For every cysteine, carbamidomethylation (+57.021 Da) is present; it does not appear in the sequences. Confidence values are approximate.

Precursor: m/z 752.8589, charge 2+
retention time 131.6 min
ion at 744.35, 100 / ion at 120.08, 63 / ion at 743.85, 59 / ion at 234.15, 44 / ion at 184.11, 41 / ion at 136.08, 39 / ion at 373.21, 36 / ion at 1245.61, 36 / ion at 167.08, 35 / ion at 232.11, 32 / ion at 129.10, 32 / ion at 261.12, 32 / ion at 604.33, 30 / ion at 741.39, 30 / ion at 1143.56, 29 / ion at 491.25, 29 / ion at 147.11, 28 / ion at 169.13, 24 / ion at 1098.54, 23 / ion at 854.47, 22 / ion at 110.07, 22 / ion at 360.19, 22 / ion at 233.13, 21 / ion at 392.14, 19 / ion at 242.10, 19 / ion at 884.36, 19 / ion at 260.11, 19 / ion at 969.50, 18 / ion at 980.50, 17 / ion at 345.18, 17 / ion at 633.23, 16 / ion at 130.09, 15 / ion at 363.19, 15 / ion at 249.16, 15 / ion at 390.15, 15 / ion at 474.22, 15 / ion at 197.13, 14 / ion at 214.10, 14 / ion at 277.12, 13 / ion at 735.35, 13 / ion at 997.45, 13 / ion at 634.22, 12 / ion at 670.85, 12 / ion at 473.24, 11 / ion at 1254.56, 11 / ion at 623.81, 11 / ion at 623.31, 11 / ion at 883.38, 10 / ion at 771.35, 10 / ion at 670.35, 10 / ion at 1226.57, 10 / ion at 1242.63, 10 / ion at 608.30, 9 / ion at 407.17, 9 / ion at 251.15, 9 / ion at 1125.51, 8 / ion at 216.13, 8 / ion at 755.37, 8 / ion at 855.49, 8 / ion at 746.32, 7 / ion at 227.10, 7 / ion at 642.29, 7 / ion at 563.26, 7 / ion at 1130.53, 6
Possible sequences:
1. QMFEDLHIQESK (prob. 99%)
Chemical formula: C65H101N17O22S
Monoisotopic mass: 1503.7028 Da
Mass error: +0.3 ppm
Explained intensity: 66%
Protein: Multimerin-1 (MMRN1, Q13201)
Location: 562-573
Species: Homo sapiens
Measured neutral mass: 1503.703 Da
Ions assigned: 744.35 = p-NH3²⁺, 120.08 = immonium F, 743.85 = p-H2O²⁺, 234.15 = y2, 1245.61 = y10, 232.11 = a2, 129.10 = y1-H2O, 604.33 = y5, 741.39 = y6, 491.25 = y4, 147.11 = y1, 1098.54 = y9, 854.47 = y7, 110.07 = immonium H, 392.14 = internal FED, 242.10 = b2-H2O, 884.36 = b7-NH3, 260.11 = b2, 969.50 = y8, 345.18 = y3-H2O, 633.23 = b5-H2O, 130.09 = y1-NH3, 363.19 = y3, 390.15 = b3-NH3, 474.22 = y4-NH3, 277.12 = internal FE, 997.45 = b8-NH3, 634.22 = b5-NH3, 473.24 = y4-H2O, 1254.56 = b10-NH3, 623.81 = y10²⁺ M+1, 623.31 = y10²⁺, 883.38 = b7-H2O, 407.17 = b3, 251.15 = internal LH, 1125.51 = b9-NH3, 216.13 = y2-H2O, 746.32 = b6-H2O

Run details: The sample is from Homo sapiens. The sample: material: peripheral blood mononuclear cell nuclear extract; treatment: none (nuclear proteome); extract: nuclear extract, FASP digest; method: label-free, SAX fractionation; fraction: SAX pH 8. Fragment ions were generated by HCD.